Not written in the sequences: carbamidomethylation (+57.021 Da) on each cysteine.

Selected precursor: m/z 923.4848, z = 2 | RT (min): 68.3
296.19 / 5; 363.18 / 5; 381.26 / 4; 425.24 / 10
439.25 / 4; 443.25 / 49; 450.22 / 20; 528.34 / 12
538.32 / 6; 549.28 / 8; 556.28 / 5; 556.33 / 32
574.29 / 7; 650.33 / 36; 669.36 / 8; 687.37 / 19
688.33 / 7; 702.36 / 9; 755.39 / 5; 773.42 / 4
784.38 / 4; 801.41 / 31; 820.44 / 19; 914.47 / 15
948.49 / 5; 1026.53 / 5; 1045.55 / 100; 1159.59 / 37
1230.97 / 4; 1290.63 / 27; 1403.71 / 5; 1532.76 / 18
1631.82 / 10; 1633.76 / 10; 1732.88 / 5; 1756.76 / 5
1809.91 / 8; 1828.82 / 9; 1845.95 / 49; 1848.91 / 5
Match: ITVEIMNPQGITVSSEK
Chance of being right: 99%
Lower-ranked matches: -
Matched intensity: 88%
Observed mass: 1844.955 Da
Residues whose order the peaks leave open: G10-I11, S15-K17
Fragment assignments:
- 296.19: b3-H2O
- 363.18: y3
- 425.24: b4-H2O
- 443.25: b4
- 450.22: y4
- 528.34: a5
- 538.32: b5-H2O
- 549.28: y5
- 556.33: b5
- 650.33: y6
- 669.36: b6-H2O
- 687.37: b6
- 702.36: y13(2+)
- 773.42: a7
- 784.38: b7-NH3
- 801.41: b7
- 820.44: y8
- 914.47: precursor-H2O(2+)
- 948.49: y9
- 1026.53: b9
- 1045.55: y10
- 1159.59: y11
- 1290.63: y12
- 1403.71: y13
- 1532.76: y14
- 1631.82: y15
- 1732.88: y16
- 1845.95: precursor

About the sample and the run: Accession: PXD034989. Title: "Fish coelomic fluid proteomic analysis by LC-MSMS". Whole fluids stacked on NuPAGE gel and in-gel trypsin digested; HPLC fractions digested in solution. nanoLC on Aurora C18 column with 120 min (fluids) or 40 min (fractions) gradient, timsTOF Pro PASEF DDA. Peptides were produced with trypsin as the protease. The instrument used was timsTOF Pro.